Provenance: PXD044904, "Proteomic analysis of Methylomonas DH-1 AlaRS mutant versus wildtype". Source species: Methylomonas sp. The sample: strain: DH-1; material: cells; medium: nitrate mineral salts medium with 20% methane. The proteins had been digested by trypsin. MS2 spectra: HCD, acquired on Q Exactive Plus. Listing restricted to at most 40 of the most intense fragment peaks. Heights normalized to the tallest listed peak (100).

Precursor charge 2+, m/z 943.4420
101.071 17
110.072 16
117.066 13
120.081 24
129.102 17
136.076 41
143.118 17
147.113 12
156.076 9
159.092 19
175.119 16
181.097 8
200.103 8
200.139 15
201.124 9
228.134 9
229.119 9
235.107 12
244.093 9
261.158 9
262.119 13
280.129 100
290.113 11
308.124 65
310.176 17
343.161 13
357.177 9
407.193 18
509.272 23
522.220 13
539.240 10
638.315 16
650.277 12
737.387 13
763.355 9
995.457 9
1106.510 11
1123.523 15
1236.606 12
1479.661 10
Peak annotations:
147.113	y1
310.176	y2
509.272	y4
638.315	y5
737.387	y6
995.457	y8
1123.523	y9
1236.606	y10
308.124	b2
407.193	b3
522.220	b4
650.277	b5
763.355	b6
129.102	y1-H2O
1106.510	y9-NH3
290.113	b2-H2O
117.066	a1
280.129	a2
200.103	AQ internal
201.124	EV-CO internal
229.119	EV internal
244.093	DQ internal
343.161	VDQ internal
357.177	DQI internal
101.071	Imm-Q
136.076	Imm-Y
Interpretation: (+57.02)-SYVDQIQEEVEAQYK
Confidence: favoured, 75%